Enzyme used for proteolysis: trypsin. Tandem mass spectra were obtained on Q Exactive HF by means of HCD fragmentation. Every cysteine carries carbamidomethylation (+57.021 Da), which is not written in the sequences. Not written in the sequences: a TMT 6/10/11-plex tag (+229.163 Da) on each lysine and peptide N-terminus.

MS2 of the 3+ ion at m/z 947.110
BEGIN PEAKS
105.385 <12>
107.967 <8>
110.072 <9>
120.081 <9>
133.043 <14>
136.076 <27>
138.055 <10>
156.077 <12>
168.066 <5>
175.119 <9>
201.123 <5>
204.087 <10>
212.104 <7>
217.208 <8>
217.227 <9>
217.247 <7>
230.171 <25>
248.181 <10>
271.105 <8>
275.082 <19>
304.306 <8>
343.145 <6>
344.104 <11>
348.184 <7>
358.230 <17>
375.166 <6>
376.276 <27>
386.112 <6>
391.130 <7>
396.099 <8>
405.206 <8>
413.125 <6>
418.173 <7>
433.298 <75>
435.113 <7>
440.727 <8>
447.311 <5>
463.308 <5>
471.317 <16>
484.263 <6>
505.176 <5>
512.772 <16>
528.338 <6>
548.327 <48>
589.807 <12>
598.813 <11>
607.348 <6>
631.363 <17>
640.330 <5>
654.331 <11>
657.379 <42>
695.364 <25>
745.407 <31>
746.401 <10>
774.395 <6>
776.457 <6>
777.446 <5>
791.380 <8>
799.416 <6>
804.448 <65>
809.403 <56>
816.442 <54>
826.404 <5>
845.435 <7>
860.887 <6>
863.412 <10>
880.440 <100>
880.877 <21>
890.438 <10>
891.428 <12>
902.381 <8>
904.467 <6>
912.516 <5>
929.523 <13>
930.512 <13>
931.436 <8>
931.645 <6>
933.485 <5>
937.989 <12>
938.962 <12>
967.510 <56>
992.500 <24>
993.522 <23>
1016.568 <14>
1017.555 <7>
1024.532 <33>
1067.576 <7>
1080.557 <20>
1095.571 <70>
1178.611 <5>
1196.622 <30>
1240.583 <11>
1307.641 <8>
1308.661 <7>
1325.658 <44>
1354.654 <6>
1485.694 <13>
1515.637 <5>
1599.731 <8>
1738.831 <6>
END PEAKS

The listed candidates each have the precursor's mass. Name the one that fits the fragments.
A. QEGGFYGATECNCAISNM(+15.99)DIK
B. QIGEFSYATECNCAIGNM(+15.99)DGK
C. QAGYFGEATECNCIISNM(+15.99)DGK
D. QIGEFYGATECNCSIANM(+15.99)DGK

Final answer: D, QIGEFYGATECNCSIANM(+15.99)DGK. Matching the b and y ions to the spectrum gives 2 for A, 12 for B, 8 for C and 24 for D.

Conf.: confident
Fragment assignments:
m/z 880.440: y6
m/z 433.298: y2
m/z 1095.571: b8
m/z 804.448: b5
m/z 809.403: y5
m/z 967.510: b6
m/z 816.442: y6-CH4SO
m/z 548.327: y3
m/z 1325.658: b10
m/z 657.379: b4
m/z 1024.532: b7
m/z 745.407: y5-CH4SO
m/z 1196.622: b9
m/z 376.276: y1
m/z 136.076: Y immonium
m/z 695.364: y4
m/z 230.171: tag ion
m/z 993.522: y7
m/z 1080.557: y8
m/z 275.082: CN internal
m/z 358.230: b1
m/z 631.363: y4-CH4SO
m/z 471.317: b2
m/z 133.043: C(cam) immonium
m/z 1485.694: b11
m/z 929.523: y7-CH4SO
m/z 1240.583: y9
m/z 863.412: y6-NH3
m/z 120.081: F immonium
m/z 1307.641: b10-H2O
m/z 440.727: y6^2+
m/z 1599.731: b12
m/z 405.206: y5^2+
m/z 391.130: TEC internal
m/z 1067.576: a8
m/z 348.184: y4^2+
m/z 435.113: CNC internal
m/z 776.457: a5
m/z 528.338: b3
m/z 1178.611: b9-H2O
m/z 201.123: SI internal
m/z 505.176: TECN internal